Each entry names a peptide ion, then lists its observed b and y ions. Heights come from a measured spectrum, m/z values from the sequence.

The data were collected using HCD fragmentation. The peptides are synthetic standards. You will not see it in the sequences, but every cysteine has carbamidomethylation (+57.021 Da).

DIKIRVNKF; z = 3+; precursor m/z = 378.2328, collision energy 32
[
• 452.79 | 100 y7(2+)
• 166.09 | 59 y1
• 776.48 | 27 y6
• 388.74 | 27 y6(2+)
• 663.39 | 17 y5
• 294.18 | 14 y2
• 484.31 | 6 b8(2+)
• 229.12 | 5 b2
• 509.33 | 4 y8(2+)
• 420.26 | 4 b7(2+)
• 904.57 | 4 y7
• 839.51 | 4 b7
• 332.20 | 3 y5(2+)
• 626.40 | 3 b5
• 408.22 | 3 y3
• 725.47 | 2 b6
• 363.24 | 2 b6(2+)
• 507.29 | 2 y4
• 470.30 | 2 b4
• 313.70 | 1 b5(2+)
]

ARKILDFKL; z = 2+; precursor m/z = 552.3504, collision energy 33
[
• 697.44 | 100 b6
• 844.50 | 44 b7
• 486.80 | 33 b8(2+)
• 260.20 | 13 y2
• 407.27 | 11 y3
• 582.41 | 8 b5
• 132.10 | 5 y1
• 469.32 | 4 b4
• 422.76 | 4 b7(2+)
• 356.24 | 3 b3
• 349.22 | 3 b6(2+)
• 972.60 | 2 b8
• 522.29 | 2 y4
• 228.15 | 2 b2
]

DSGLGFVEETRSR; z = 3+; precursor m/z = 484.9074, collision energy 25
[
• 540.78 | 100 y9(2+)
• 625.83 | 60 y11(2+)
• 597.32 | 13 y10(2+)
• 512.26 | 11 y8(2+)
• 260.09 | 9 b3
• 203.07 | 8 b2
• 438.73 | 7 y7(2+)
• 373.17 | 3 b4
• 669.34 | 3 y12(2+)
• 389.20 | 2 y6(2+)
• 260.15 | 1 y4(2+)
• 175.12 | 1 y1
• 324.67 | 1 y5(2+)
• 430.19 | 1 b5
• 519.30 | 1 y4
• 648.34 | 1 y5
• 577.26 | 1 b6
• 262.15 | 1 y2
• 418.25 | 1 y3
• 876.45 | 1 y7
]

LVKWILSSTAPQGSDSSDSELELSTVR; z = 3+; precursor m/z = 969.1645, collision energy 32
[
• 903.92 | 100 y17(2+)
• 462.27 | 57 y4
• 704.39 | 57 y6
• 175.12 | 53 y1
• 575.35 | 51 y5
• 817.48 | 49 y7
• 1033.55 | 47 y9
• 1322.64 | 45 y12
• 1148.58 | 41 y10
• 1581.72 | 38 y15
• 1235.61 | 31 y11
• 527.33 | 28 b4
• 1099.65 | 26 b10
• 640.42 | 24 b5
• 946.52 | 24 y8
• 1437.67 | 22 y13
• 1806.84 | 20 y17
• 753.50 | 18 b6
• 375.24 | 17 y3
• 213.16 | 13 b2
• 341.25 | 8 b3
]